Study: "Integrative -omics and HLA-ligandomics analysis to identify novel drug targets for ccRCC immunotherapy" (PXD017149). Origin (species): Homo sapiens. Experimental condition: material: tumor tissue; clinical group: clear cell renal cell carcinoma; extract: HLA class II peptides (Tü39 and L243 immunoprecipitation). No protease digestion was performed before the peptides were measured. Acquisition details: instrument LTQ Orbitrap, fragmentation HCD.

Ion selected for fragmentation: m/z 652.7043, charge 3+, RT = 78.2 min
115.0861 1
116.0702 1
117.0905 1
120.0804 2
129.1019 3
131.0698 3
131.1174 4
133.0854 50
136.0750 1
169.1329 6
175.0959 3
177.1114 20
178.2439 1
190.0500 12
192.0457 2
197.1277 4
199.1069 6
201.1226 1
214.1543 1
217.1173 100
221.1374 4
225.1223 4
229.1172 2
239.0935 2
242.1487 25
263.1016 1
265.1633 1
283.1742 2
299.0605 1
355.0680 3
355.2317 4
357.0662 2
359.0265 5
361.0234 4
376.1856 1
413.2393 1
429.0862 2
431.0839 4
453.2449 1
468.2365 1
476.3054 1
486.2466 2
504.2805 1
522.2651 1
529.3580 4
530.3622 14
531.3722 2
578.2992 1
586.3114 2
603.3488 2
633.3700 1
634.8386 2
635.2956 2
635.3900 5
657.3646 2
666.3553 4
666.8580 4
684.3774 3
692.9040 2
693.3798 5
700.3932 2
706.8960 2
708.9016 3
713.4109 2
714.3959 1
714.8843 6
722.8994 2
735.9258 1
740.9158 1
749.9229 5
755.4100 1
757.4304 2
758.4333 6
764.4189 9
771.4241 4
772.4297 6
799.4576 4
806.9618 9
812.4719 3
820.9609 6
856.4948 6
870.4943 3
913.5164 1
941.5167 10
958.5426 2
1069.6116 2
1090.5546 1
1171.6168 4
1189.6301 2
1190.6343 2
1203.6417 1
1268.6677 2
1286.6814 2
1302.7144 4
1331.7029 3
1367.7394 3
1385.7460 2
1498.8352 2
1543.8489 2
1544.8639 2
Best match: VALECLRVFGTLLQPVTP
Match confidence: probable, 90%
Elemental formula: C90H150N22O24S; Calculated mass: 1955.0914 Da; Intensity explained: 30%; Bonds covered: 7 of 17; Protein match: Methionine--tRNA ligase, mitochondrial (MARS2, Q96GW9); Protein positions: 512-529; Precursor neutral mass: 1955.091 Da; Residues whose order the peaks leave open: V1-E4, C5-T11, L13-Q14
Identified fragments: 116.0702: y1; 120.0804: Imm-F; 199.1069: y2-H2O; 217.1173: y2; 355.2317: LLQ internal; 413.2393: b4; 586.3114: b11-H2O++; 772.4297: b14++; 820.9609: b15++; 870.4943: b16++; 1171.6168: b11-H2O; 1189.6301: b11; 1190.6343: b11 iso1; 1302.7144: b12; 1543.8489: b14; 1544.8639: b14 iso1